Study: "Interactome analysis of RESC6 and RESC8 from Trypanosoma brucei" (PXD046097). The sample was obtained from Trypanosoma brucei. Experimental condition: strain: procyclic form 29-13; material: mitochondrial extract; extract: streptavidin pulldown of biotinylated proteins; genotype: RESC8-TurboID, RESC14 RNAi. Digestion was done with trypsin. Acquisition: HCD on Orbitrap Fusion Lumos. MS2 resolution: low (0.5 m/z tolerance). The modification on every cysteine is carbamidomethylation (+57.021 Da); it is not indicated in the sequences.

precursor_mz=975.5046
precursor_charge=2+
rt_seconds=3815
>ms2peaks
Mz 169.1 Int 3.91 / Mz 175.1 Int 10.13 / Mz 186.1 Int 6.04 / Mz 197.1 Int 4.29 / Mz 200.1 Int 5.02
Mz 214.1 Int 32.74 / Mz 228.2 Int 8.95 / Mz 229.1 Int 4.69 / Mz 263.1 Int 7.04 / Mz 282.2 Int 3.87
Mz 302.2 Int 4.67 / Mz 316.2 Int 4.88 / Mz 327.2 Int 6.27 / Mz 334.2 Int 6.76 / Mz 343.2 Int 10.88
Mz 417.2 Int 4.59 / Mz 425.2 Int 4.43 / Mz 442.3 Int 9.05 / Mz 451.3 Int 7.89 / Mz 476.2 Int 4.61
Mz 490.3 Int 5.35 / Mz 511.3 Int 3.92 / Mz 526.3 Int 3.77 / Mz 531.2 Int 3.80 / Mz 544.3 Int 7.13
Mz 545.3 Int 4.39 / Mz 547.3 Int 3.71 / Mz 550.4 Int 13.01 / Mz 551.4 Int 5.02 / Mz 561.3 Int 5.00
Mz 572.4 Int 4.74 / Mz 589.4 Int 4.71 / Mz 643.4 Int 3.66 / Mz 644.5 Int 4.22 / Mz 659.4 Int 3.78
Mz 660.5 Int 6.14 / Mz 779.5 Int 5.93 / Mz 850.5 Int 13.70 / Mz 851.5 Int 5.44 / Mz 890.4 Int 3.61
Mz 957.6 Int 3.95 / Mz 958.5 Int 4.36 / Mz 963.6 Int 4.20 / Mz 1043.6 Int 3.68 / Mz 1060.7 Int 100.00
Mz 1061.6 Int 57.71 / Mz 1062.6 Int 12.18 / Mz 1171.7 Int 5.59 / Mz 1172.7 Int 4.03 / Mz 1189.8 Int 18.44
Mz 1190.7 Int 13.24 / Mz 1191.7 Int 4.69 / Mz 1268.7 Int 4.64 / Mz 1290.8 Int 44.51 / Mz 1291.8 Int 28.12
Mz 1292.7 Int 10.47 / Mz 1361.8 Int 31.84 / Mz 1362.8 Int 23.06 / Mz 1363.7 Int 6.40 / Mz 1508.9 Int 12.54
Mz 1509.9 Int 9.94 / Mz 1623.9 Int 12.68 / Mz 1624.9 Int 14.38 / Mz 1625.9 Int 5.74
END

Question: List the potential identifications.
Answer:
- VNIDFATEPIANDVYLR	99%

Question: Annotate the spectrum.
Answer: 1060.7: y9; 1061.6: y9 M+1; 1290.8: y11; 214.1: b2; 1361.8: y12; 1291.8: y11 M+1; 1362.8: y12 M+1; 1189.8: y10; 1624.9: y14 M+1; 850.5: y7; 1190.7: y10 M+1; 550.4: y4; 1623.9: y14; 1508.9: y13; 175.1: y1; 1509.9: y13 M+1; 442.3: b4; 451.3: y3; 327.2: b3; 660.5: b6; 186.1: a2; 779.5: y6; 851.5: y7 M+1; 551.4: y4 M+1; 561.3: a5; 572.4: b5-17; 589.4: b5; 1268.7: b12-17; 425.2: b4-17; 197.1: b2-17; 963.6: y8; 1043.6: y9-17; 643.4: b6-17; 890.4: b8

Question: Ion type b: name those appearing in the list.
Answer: b2, b3, b4, b5, b6 and b8.

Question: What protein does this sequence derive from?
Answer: Aconitate hydratase (Tb10.61.2880, Q388J9), residues 575 to 591.